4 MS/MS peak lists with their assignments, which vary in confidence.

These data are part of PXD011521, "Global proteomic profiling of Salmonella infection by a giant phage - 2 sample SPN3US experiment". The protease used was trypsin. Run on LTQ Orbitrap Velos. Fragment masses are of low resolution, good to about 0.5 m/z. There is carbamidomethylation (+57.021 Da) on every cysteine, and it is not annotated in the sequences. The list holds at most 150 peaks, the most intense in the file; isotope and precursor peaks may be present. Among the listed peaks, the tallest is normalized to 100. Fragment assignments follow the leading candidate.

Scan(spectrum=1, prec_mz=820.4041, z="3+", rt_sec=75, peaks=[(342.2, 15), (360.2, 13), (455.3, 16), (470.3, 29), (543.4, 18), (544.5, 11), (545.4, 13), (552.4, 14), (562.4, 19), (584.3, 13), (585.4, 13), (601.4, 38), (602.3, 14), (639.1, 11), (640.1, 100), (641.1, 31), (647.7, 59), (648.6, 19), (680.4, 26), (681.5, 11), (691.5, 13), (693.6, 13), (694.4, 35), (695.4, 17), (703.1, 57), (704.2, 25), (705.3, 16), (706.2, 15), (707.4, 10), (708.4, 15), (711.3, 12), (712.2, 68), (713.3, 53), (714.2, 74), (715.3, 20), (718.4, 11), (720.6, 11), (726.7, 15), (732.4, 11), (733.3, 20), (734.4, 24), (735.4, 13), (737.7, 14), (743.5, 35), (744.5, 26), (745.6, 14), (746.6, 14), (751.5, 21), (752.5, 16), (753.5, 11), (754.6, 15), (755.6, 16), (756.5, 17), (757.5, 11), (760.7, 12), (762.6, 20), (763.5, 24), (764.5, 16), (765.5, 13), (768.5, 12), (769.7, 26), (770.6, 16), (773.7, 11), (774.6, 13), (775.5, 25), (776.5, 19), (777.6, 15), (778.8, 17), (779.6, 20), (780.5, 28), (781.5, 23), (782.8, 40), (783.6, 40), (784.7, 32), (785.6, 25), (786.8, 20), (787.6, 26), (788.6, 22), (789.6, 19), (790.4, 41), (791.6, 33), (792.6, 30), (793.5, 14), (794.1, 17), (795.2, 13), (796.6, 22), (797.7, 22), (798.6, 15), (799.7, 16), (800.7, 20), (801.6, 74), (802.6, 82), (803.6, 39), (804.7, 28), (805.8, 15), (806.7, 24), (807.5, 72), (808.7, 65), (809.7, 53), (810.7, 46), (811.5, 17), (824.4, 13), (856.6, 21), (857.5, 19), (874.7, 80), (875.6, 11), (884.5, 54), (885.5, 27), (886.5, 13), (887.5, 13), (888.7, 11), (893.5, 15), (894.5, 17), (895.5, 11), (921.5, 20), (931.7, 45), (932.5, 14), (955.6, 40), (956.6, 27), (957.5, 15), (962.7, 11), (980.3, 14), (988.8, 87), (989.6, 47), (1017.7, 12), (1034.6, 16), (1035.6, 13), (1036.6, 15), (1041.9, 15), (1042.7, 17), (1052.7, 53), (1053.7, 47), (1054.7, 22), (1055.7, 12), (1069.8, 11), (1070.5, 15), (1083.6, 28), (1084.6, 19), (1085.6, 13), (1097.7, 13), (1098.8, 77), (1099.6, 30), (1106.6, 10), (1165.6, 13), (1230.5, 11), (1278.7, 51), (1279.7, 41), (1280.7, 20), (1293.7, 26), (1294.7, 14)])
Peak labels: 988.8 -> y18++, 874.7 -> y16++, 714.2 -> y6, 712.2 -> y13++ or b6, 647.7 -> y12++, 884.5 -> y8, 955.6 -> y9, 601.4 -> y5, 470.3 -> y4, 1083.6 -> y10, 885.5 -> y8 13C, 956.6 -> y9 13C, 1293.7 -> y12, 715.3 -> y6 13C, 1084.6 -> y10 13C, 1070.5 -> y19++, 1294.7 -> y12 13C, 602.3 -> y5 13C
Leading candidate: VYGYNN[Deamidated]IPDEPIQAGLIMGTHR, probability 0.50; or VYGYNNIPDEPIQAGLIMGTHR selected as M+1, probability 0.15; or VYGYNNIPDEPIQ[Deamidated]AGLIMGTHR, probability 0.15; or VYGYN[Deamidated]NIPDEPIQAGLIMGTHR, probability 0.15

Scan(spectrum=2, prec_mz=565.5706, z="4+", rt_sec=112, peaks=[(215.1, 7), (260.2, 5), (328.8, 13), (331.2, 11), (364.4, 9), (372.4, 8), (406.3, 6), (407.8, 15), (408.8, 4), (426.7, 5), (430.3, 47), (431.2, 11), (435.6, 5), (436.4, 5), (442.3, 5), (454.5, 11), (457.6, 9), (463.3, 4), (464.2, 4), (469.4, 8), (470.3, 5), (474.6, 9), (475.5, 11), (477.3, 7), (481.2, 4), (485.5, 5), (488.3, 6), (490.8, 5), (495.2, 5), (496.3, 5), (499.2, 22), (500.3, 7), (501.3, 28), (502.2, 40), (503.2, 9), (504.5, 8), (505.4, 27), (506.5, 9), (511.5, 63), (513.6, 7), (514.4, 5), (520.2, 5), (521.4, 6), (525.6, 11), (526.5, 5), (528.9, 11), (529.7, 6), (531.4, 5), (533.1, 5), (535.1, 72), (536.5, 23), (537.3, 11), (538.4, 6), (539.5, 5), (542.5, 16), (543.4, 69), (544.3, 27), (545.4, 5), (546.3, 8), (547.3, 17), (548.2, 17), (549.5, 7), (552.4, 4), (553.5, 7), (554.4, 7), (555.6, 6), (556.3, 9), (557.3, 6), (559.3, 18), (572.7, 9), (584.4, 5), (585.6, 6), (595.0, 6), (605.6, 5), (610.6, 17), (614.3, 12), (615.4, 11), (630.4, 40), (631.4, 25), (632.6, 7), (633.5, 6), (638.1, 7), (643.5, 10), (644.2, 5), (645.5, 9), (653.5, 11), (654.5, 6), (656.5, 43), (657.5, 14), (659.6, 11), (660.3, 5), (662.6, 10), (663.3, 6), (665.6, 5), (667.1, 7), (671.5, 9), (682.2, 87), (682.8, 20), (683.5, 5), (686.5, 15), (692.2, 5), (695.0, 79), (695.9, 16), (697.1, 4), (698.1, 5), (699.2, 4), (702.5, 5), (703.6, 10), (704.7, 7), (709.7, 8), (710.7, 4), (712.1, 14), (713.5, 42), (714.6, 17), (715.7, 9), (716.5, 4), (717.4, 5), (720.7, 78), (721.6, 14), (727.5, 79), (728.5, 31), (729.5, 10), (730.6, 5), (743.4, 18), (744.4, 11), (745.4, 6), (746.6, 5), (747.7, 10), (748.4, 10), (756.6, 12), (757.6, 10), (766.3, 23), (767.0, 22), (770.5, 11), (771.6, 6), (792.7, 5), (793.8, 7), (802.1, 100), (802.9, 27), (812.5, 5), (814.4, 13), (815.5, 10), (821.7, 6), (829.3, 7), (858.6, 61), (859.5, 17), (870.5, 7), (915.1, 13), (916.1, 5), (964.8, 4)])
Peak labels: 802.1 -> b14++, 682.2 -> y18+++, 727.5 -> y7, 720.7 -> y19+++, 535.1 -> b14+++, 543.4 -> y5, 511.5 -> b13+++, 858.6 -> b15++, 430.3 -> y4, 656.5 -> y6, 728.5 -> y7 13C, 544.3 -> y5 13C, 766.3 -> b13++, 542.5 -> y10++, 657.5 -> y6 13C, 915.1 -> b16++, 331.2 -> y3, 431.2 -> y4 13C, 645.5 -> b11++, 215.1 -> b2, 260.2 -> y2
Leading candidate: VDFEADKLKENLEALLVALK selected as M+1, probability 0.99

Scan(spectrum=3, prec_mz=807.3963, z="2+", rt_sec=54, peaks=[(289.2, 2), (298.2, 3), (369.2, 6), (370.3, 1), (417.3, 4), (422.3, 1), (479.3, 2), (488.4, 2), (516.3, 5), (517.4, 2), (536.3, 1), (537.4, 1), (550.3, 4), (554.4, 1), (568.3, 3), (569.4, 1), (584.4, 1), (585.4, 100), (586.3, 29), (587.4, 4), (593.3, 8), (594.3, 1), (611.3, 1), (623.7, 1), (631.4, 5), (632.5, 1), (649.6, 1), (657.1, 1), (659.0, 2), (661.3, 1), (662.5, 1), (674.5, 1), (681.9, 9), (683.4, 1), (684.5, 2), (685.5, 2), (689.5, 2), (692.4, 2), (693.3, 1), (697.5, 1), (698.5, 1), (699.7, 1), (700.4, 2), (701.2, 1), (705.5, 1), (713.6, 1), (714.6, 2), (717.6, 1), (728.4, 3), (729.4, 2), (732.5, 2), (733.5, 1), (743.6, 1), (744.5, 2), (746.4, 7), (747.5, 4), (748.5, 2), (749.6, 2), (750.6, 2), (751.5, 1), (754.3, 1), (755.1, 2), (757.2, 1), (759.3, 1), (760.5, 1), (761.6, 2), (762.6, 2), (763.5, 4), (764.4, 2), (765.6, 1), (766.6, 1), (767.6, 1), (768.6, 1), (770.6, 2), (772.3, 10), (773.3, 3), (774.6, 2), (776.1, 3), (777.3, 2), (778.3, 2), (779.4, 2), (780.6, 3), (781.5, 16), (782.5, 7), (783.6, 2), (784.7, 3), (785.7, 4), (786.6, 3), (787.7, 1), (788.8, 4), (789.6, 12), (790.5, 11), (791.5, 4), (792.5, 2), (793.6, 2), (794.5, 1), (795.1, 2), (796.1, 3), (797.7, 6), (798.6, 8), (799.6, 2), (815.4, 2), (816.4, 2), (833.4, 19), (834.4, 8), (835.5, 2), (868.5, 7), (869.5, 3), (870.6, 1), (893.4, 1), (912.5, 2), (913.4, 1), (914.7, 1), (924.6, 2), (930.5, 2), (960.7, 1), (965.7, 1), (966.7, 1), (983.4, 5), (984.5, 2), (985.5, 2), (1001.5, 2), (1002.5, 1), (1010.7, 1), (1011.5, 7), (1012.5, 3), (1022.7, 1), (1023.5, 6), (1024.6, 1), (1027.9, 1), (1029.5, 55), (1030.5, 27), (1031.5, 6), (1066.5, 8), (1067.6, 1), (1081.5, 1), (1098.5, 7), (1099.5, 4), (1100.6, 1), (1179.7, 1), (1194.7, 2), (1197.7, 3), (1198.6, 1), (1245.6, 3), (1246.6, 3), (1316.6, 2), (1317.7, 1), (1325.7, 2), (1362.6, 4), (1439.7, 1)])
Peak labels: 585.4 -> y5, 1029.5 -> b10, 586.3 -> y5 13C, 1030.5 -> b10 13C, 833.4 -> b8, 781.5 -> y7, 798.6 -> p-H2O++, 834.4 -> b8 13C, 746.4 -> b7, 868.5 -> y8, 782.5 -> y7 13C, 1011.5 -> b10-H2O, 1098.5 -> y10, 369.2 -> b4, 516.3 -> b5, 631.4 -> b6, 417.3 -> y3, 763.5 -> y7-H2O, 1099.5 -> y10 13C, 747.5 -> b7 13C, 869.5 -> y8 13C, 1012.5 -> b10-H2O 13C, 1245.6 -> y11, 1246.6 -> y11 13C, 568.3 -> y5-NH3, 1197.7 -> b12, 728.4 -> b7-H2O, 298.2 -> b3, 815.4 -> b8-H2O, 1001.5 -> a10, 912.5 -> b9-H2O, 517.4 -> b5 13C, 632.5 -> b6 13C, 1198.6 -> b12 13C, 913.4 -> b9-H2O 13C, 370.3 -> b4 13C, 569.4 -> y5-NH3 13C
Leading candidate: [Delta:H(2)C(2)]-TGIAFDDSPVPAQNR, probability 0.90

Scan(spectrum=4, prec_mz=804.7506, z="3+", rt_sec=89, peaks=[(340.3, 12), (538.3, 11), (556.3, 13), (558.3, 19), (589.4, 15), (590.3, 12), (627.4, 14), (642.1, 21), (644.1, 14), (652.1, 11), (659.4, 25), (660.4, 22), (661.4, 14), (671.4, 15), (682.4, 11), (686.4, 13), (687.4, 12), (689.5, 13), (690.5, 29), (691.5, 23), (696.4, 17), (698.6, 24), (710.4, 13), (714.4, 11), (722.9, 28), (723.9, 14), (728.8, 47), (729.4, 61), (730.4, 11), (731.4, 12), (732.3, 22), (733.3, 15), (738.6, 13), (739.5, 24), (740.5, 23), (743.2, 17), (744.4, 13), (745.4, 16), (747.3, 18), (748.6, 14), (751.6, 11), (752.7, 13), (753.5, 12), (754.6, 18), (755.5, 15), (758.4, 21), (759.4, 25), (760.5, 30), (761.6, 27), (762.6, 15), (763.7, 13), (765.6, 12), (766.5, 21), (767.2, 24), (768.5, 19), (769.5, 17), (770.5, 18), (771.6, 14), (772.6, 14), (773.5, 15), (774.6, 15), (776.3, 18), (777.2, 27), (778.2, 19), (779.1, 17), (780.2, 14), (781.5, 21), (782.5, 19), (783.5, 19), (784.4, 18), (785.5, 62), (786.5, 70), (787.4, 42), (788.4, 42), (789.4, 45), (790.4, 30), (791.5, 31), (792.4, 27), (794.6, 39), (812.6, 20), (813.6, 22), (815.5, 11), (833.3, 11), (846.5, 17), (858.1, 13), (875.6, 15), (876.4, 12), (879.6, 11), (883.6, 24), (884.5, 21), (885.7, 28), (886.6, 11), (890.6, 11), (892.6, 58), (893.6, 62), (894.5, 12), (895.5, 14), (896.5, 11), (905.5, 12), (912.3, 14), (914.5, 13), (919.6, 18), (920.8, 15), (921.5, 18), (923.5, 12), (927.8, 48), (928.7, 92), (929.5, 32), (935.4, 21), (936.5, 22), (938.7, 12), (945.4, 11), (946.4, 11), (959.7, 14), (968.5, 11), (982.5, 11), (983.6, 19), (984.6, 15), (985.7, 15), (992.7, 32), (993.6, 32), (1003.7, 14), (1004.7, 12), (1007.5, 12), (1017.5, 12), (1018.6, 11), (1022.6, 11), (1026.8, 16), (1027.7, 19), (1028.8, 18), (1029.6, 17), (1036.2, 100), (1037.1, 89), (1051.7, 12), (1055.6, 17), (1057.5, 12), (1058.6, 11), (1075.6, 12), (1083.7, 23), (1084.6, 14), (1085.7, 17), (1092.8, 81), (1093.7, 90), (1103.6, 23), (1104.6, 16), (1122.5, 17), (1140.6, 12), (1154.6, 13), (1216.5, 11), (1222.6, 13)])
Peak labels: no assignments
Leading candidate: not identified